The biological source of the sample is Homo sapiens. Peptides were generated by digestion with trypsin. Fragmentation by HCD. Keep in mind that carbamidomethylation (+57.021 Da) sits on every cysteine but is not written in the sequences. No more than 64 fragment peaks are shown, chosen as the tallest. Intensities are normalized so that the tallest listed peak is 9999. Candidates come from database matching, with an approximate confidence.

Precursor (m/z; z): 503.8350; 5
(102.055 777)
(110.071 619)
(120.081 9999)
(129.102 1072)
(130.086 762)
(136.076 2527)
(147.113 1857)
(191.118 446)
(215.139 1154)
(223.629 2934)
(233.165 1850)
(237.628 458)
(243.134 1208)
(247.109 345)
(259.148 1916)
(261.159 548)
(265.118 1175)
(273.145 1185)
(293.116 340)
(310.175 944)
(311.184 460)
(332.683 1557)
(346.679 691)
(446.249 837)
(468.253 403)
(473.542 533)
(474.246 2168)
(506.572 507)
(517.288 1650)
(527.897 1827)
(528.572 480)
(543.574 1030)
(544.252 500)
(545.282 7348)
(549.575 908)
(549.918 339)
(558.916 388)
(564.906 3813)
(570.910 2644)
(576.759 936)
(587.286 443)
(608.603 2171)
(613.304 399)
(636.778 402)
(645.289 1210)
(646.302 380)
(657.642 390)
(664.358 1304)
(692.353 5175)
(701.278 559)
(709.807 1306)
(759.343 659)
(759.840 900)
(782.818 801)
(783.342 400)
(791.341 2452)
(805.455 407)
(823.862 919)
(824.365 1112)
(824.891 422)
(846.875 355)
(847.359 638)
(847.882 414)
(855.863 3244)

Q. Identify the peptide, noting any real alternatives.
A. PRGYAFIEYEHERDM(+15.99)HSAYK [99%]

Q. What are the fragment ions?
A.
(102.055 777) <imm E>
(110.071 619) <imm H>
(120.081 9999) <imm F>
(129.102 1072) <y1-H2O>
(130.086 762) <y1-NH3>
(136.076 2527) <imm Y>
(147.113 1857) <y1>
(191.118 446) <?>
(215.139 1154) <internal-IE-CO>
(223.629 2934) <?>
(233.165 1850) <internal-FI-CO>
(237.628 458) <b4 2+>
(243.134 1208) <internal-IE>
(247.109 345) <?>
(259.148 1916) <?>
(261.159 548) <internal-FI>
(265.118 1175) <internal-EY-CO>
(273.145 1185) <b5 2+>
(293.116 340) <internal-EY>
(310.175 944) <y2>
(311.184 460) <b3>
(332.683 1557) <?>
(346.679 691) <b6 2+>
(446.249 837) <a4>
(468.253 403) <?>
(473.542 533) <y11 3+>
(474.246 2168) <b4>
(506.572 507) <?>
(517.288 1650) <a5>
(527.897 1827) <y12 3+>
(528.572 480) <?>
(543.574 1030) <?>
(544.252 500) <?>
(545.282 7348) <b5>
(549.575 908) <?>
(549.918 339) <?>
(558.916 388) <?>
(564.906 3813) <?>
(570.910 2644) <y13 3+>
(576.759 936) <y9 2+>
(587.286 443) <?>
(608.603 2171) <y14 3+>
(613.304 399) <?>
(636.778 402) <y10-NH3 2+>
(645.289 1210) <y10 2+>
(646.302 380) <?>
(657.642 390) <?>
(664.358 1304) <a6>
(692.353 5175) <b6>
(701.278 559) <?>
(709.807 1306) <y11 2+>
(759.343 659) <y12-CH4SO 2+>
(759.840 900) <y12-CH4SO 2+ isotope>
(782.818 801) <?>
(783.342 400) <?>
(791.341 2452) <y12 2+>
(805.455 407) <?>
(823.862 919) <y13-CH4SO 2+>
(824.365 1112) <y13-CH4SO 2+ isotope>
(824.891 422) <b13 2+>
(846.875 355) <?>
(847.359 638) <?>
(847.882 414) <?>
(855.863 3244) <y13 2+>

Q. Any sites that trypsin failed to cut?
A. 2 left uncut: after R2 and R13.